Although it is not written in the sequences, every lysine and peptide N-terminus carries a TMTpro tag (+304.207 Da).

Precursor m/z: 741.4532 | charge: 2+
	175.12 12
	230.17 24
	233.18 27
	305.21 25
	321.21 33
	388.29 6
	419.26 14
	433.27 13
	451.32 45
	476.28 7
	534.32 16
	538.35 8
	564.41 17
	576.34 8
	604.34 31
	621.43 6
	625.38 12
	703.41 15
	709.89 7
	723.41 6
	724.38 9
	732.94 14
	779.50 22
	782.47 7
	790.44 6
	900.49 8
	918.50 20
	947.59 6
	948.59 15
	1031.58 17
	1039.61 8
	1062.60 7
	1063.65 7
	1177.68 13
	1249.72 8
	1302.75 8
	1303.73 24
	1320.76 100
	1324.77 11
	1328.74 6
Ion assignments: y(1) at 451.32; y(2) at 564.41; y(4) at 779.50; y(7) at 1063.65; b(1) at 419.26; b(2) at 476.28; b(3) at 604.34; b(4) at 703.41; b(5) at 790.44; b(6) at 918.50; b(7) at 1031.58; b(6)-H2O at 900.49; a(3) at 576.34; precursor-NH3++ at 732.94; tag ion at 305.21
Potential peptides: {"NGQVSQLK": "high, 99%"}
Modifications: only the fixed ones; Molecular formula: C52[13C]14H114N14[15N]4O19; Matched intensity: 39%; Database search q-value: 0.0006; Neutral mass: 1480.892 Da

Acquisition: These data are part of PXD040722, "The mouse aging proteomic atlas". Sample organism: Mus musculus. Conditions of this sample: strain: C57BL/6J; genotype: wild type; mixed in run: ages 6, 15, 24 and 30 months. The proteins were cleaved with trypsin. Measured on Orbitrap Fusion Lumos.